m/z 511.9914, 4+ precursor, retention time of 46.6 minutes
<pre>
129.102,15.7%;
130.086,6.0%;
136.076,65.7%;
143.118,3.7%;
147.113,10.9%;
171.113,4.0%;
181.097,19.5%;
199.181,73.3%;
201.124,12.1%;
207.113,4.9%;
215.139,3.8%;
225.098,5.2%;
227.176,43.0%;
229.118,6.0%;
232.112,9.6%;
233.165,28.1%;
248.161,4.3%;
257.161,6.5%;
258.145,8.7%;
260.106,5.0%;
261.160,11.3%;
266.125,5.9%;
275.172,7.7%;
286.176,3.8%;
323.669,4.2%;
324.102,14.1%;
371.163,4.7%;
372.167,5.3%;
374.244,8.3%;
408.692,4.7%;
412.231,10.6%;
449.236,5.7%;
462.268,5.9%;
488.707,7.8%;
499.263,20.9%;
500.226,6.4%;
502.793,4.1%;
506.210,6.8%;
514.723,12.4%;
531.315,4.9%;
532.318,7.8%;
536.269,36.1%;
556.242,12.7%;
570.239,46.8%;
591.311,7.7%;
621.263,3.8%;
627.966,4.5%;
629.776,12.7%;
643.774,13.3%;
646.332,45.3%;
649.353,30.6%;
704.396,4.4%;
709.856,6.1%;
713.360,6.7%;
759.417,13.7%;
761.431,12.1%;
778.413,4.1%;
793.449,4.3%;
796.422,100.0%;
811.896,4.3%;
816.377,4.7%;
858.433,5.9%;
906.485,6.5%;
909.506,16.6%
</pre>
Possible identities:
1. YC(cam)VAHGHEGQFLFSHQK | 0.99
Calculated mass: 2043.9374 Da
Precursor mass error: -0.4 ppm
Explained intensity: 37%
Backbone bonds with an ion: 11 of 16
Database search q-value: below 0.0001
Source protein: malate dehydrogenase (quinone) (mqo, A0AA86ALZ3)
Protein's organism: Sulfurospirillum multivorans
Neutral mass: 2043.936 Da
Peak labels:
136.076 → imm(Y)
570.239 → b10++
646.332 → y5
499.263 → y4
129.102 → y1-H2O
324.102 → b2
759.417 → y6
643.774 → b11++
147.113 → y1
412.231 → y3
258.145 → y2-NH3
275.172 → y2
506.210 → b9++
257.161 → y2-H2O
906.485 → y7
500.226 → FSHQ internal
130.086 → y1-NH3
266.125 → AHG internal
372.167 → FSH internal
627.966 → y16+++
811.896 → y14++
323.669 → y5++

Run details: The study's record names Sulfurospirillum multivorans and Sulfurospirillum cavolei NBRC 109482. Conditions of this sample: material: cells; extract: crude extract, short SDS gel cleanup. Proteolysis was carried out with trypsin. The peptide ions were fragmented by HCD; the mass spectrometer was Orbitrap Fusion.